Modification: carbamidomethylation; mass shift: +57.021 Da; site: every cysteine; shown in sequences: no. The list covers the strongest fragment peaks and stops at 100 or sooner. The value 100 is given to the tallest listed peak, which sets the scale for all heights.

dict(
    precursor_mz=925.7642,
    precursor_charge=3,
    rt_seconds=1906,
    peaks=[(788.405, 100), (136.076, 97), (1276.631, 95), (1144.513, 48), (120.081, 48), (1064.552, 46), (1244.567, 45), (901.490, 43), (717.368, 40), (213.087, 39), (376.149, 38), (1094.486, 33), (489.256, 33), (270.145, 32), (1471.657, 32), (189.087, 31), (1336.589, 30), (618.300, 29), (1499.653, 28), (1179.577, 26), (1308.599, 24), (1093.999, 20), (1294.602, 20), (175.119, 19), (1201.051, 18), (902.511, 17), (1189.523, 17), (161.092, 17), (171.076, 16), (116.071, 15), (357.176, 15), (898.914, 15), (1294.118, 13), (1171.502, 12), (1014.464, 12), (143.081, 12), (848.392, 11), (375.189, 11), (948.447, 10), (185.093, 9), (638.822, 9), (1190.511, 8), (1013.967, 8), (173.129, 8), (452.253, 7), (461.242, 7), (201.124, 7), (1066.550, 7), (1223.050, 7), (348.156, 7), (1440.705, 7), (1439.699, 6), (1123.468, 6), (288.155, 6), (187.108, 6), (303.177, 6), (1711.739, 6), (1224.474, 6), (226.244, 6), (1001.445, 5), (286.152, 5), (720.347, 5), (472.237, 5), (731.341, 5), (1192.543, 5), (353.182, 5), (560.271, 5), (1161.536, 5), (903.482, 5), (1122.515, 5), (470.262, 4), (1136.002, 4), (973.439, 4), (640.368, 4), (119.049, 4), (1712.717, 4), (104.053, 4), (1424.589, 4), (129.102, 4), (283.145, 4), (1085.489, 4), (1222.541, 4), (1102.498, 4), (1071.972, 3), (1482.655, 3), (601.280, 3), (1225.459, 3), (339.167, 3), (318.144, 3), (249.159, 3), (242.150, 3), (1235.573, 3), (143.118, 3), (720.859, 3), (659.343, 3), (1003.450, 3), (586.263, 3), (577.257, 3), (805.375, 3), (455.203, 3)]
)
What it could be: not identified

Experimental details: The proteins had been digested by trypsin. Instrument | Orbitrap Exploris 480.